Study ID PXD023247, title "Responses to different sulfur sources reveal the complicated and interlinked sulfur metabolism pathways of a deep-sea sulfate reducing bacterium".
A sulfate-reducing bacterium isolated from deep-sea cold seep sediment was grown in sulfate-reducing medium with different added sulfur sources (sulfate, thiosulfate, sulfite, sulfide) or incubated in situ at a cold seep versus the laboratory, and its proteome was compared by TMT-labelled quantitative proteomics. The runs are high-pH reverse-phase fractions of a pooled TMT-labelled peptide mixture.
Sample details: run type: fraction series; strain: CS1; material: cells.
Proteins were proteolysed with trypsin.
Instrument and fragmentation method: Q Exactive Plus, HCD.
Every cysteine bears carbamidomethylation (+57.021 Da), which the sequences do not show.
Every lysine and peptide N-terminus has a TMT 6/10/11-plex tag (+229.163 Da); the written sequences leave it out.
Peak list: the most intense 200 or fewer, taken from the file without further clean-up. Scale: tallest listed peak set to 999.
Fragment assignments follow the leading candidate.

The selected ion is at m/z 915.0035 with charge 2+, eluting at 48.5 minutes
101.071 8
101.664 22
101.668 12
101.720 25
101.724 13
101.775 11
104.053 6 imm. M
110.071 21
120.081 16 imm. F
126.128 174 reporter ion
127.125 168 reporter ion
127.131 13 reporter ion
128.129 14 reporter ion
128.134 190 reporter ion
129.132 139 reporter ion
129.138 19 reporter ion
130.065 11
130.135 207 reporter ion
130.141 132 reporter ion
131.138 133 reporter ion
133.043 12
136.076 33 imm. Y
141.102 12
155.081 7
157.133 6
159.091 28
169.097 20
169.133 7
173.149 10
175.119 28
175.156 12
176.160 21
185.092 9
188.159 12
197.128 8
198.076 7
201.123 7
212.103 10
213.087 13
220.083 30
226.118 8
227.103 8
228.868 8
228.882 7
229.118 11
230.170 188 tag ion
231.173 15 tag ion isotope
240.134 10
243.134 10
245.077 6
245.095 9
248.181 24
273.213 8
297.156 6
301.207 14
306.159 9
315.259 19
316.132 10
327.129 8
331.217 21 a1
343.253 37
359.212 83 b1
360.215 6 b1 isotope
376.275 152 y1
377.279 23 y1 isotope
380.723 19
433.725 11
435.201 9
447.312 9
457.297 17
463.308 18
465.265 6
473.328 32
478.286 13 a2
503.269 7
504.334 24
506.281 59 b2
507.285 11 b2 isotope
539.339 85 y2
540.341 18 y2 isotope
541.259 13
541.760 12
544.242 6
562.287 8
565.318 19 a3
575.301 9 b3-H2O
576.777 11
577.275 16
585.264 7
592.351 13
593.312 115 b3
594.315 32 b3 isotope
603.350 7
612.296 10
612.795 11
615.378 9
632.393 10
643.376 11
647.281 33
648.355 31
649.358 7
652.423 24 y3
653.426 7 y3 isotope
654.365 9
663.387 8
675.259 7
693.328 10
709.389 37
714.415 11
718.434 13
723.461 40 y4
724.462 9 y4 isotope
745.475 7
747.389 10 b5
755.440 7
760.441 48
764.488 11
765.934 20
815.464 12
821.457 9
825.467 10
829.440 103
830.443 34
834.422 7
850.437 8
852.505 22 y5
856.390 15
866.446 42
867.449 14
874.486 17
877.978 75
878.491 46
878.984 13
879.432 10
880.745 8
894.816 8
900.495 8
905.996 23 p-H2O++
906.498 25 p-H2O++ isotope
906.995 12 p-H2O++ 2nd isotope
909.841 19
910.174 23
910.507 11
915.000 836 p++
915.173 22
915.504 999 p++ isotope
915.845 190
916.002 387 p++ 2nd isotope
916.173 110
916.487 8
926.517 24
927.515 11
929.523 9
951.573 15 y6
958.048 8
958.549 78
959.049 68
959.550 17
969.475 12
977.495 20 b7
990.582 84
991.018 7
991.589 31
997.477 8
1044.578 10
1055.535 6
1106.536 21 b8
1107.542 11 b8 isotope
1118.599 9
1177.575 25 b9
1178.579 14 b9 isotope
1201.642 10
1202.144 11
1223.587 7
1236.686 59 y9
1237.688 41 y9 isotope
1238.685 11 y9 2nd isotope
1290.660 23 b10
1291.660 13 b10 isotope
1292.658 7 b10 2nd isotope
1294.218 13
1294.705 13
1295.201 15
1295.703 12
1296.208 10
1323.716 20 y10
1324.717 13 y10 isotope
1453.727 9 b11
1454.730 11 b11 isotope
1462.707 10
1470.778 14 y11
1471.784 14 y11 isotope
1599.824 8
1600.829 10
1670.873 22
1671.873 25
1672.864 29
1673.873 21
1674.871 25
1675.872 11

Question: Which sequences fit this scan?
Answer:
1) EFSPGMVEAIYK (firm, 99%)

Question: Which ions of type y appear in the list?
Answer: y1, y2, y3, y4, y5, y6, y9, y10 and y11.

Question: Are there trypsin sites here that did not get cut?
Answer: No missed cleavages.

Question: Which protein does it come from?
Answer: Pyruvate:ferredoxin oxidoreductase (nifJ, A0ABX6NC80), residues 368 to 379.